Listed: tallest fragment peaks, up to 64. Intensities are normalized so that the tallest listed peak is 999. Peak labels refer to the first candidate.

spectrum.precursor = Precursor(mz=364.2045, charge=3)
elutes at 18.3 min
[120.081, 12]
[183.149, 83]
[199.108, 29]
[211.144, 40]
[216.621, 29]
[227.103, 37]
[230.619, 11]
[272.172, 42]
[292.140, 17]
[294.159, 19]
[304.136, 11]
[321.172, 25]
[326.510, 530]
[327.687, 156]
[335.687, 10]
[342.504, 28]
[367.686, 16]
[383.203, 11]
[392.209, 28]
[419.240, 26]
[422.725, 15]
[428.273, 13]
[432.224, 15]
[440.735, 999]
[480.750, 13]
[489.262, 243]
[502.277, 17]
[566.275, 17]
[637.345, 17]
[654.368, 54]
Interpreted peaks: 272.17 [y2 +PR], 428.27 [y3 +R], 654.37 [y5 +PE], 327.69 [y5²⁺], 392.21 [y6²⁺ +E], 440.74 [y7²⁺ +P], 294.16 [y7³⁺], 489.26 [y8²⁺ +P], 326.51 [y8³⁺], 211.14 [b2 +LP], 637.35 [y5-NH3], 383.20 [y6-H2O²⁺], 432.22 [y7-NH3²⁺], 480.75 [y8-NH3²⁺], 183.15 [a2], 199.11 [int. PE-CO], 227.10 [int. PE]
Best candidate: LPPEPERPR (0.99)
Theoretical neutral mass: 1089.5931 Da; Mass error: -1.3 ppm; Matched intensity: 91%; Cleavages seen: 6 of 8; Residues the ladder does not order: P5-E6, P8-R9

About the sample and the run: Experimental condition: run type: standard. The fragments were produced by HCD. No biological sample was used; the peptides were synthesised.